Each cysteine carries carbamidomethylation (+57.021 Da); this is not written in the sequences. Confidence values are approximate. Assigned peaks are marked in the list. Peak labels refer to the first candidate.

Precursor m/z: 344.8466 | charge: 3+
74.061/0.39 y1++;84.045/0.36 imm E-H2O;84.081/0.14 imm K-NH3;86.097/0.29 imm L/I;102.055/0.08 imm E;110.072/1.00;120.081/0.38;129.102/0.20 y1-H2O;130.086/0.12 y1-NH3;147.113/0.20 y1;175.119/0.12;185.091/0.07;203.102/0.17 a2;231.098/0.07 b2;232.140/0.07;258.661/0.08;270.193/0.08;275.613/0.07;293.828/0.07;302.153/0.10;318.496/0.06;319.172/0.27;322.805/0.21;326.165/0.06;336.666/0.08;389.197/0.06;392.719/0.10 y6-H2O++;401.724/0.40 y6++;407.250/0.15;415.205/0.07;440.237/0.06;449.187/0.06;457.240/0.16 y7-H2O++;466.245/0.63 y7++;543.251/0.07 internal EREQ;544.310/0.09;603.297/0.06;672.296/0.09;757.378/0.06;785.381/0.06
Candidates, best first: {"TQ(deam)EREQIK": "unlikely, 30%"}
Observed mass: 1031.518 Da

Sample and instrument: Sample from Homo sapiens. Proteins reduced with DTT, alkylated with iodoacetamide, trypsin digested in solution or in gel; C18 desalting; reverse-phase nanoLC on a Reprosil capillary; Q Exactive Plus or HF, positive mode, top 10 or top 18 HCD; MaxQuant or Andromeda search with lysine oxidation as a variable modification. Digested with trypsin. Fragmentation used: HCD.